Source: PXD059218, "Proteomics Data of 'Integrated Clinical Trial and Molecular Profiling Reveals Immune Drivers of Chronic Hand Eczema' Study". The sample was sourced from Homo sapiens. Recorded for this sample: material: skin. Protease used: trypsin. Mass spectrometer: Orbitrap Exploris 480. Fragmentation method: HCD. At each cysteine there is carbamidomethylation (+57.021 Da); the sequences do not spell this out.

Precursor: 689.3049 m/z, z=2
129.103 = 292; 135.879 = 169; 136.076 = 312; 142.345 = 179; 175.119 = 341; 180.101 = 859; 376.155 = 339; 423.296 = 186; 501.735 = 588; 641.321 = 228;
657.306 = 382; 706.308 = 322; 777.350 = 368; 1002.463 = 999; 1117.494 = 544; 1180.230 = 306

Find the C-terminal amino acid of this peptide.
It is arginine (R).

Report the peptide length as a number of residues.
Peptide length = 11 residues.

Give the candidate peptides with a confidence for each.
LM[+15.9949]DPQACSHFR
Confidence: 0.99

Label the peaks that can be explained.
175.119 -> y1, 376.155 -> b3, 501.735 -> y8^2+, 657.306 -> precursor-64^2+, 706.308 -> y5, 777.350 -> y6, 1002.463 -> y8, 1117.494 -> y9

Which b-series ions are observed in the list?
b3.